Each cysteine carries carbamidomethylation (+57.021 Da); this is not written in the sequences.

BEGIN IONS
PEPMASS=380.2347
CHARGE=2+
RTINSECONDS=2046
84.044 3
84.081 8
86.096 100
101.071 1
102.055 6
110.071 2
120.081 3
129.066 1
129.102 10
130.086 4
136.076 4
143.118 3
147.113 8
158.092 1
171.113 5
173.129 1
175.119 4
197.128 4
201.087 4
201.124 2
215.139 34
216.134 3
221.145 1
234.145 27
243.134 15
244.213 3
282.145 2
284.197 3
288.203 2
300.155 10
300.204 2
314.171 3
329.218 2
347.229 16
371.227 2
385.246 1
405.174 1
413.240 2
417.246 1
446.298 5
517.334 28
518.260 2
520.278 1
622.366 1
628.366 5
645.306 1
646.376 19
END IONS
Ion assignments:
- imm. E-H2O, 84.044
- imm. K-NH3, 84.081
- imm. L/I, 86.096
- imm. E, 102.055
- y1-H2O, 129.102
- y1-NH3, 130.086
- internal AV-CO, 143.118
- y1, 147.113
- internal AV, 171.113
- internal IS-CO, 173.129
- internal EA, 201.087
- internal IS, 201.124
- a2, 215.139
- y2-H2O, 216.134
- y2, 234.145
- b2, 243.134
- internal EAV-H2O, 282.145
- internal AVI, 284.197
- internal EAV, 300.155
- b3, 314.171
- y3-H2O, 329.218
- y3, 347.229
- precursor-H2O^2, 371.227
- a4, 385.246
- b4, 413.240
- y4, 446.298
- y5, 517.334
- y6-H2O, 628.366
- y6, 646.376
Matches:
* LEAVISK (confidence 0.80)
* LEAVLSK (confidence 0.15)

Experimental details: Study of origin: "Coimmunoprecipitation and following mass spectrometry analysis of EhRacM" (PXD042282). The material is from Entamoeba histolytica HM-1:IMSS. Conditions of this sample: strain: HM-1:IMSS; material: trophozoites; genotype: empty vector (pEhEx-HA mock); treatment: DSP crosslinking; medium: BIS medium; extract: anti-HA co-immunoprecipitation eluate. Digestion protease: trypsin. The experiment used Orbitrap Fusion Lumos as its mass spectrometer.